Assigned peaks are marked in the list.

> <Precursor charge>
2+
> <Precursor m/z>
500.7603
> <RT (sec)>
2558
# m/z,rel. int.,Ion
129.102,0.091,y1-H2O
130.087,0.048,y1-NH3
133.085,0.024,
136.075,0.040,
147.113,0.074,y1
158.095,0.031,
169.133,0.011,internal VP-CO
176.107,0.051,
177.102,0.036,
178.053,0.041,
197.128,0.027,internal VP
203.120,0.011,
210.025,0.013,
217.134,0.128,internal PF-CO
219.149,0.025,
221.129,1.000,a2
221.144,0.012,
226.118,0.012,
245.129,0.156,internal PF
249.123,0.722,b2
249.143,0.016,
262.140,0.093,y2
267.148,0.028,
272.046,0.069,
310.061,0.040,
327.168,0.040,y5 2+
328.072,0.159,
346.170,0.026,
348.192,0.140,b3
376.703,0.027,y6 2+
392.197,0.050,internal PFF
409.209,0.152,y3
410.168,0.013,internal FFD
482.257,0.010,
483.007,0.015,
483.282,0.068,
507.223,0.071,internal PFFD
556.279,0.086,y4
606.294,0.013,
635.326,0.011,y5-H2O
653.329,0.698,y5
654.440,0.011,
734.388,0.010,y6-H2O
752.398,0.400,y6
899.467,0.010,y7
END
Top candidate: TFVPFFDK
Estimated confidence: 0.99
Chemical formula: C51H69N9O12
Calculated monoisotopic mass: 999.5066 Da
Bonds covered: 7 of 7
Organism: Dictyostelium discoideum
Precursor neutral mass: 999.506 Da

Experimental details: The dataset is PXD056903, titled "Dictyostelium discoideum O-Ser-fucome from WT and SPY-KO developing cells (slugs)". The sample was obtained from Dictyostelium discoideum. Protease used: trypsin. Precursors were fragmented using HCD; instrument: Q Exactive Plus.